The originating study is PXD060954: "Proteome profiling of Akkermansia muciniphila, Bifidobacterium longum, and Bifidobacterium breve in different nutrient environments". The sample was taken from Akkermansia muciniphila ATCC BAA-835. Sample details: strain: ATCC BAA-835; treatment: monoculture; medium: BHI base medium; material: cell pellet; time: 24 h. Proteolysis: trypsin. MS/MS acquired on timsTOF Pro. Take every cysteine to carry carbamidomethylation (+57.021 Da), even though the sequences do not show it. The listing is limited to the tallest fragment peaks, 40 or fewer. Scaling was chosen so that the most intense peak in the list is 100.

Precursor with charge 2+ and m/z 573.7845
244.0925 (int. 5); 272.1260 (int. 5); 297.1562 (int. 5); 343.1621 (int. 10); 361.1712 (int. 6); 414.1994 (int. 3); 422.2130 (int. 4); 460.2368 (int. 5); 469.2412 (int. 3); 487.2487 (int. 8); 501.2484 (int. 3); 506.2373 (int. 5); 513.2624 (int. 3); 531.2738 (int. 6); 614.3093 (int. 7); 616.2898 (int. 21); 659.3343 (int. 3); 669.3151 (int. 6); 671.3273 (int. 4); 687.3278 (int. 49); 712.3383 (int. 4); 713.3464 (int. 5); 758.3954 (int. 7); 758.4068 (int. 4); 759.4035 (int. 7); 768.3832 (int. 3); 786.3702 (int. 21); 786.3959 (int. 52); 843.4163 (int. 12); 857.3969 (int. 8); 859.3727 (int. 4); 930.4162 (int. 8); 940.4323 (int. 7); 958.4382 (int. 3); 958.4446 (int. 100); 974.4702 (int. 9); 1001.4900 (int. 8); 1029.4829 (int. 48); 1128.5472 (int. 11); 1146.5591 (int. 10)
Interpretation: TADKAEAVGDAV
Chance of being right: 0.99
Matched intensity: 80%
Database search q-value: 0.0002
Stretches of unproven order: T1-A2, D3-A5
Marked peaks: internal GDA 244.0925 | y4-H2O 343.1621 | y4 361.1712 | b9^2 422.2130 | y5 460.2368 | b5-H2O 469.2412 | b5 487.2487 | b11-H2O^2 506.2373 | y6-H2O 513.2624 | y6 531.2738 | b6 616.2898 | a7 659.3343 | b7-H2O 669.3151 | b7 687.3278 | y8-H2O 713.3464 | a8 758.3954 | b8-H2O 768.3832 | b8 786.3959 | b9 843.4163 | b10-H2O 940.4323 | b10 958.4446 | y10 974.4702 | a11 1001.4900 | b11 1029.4829 | p 1146.5591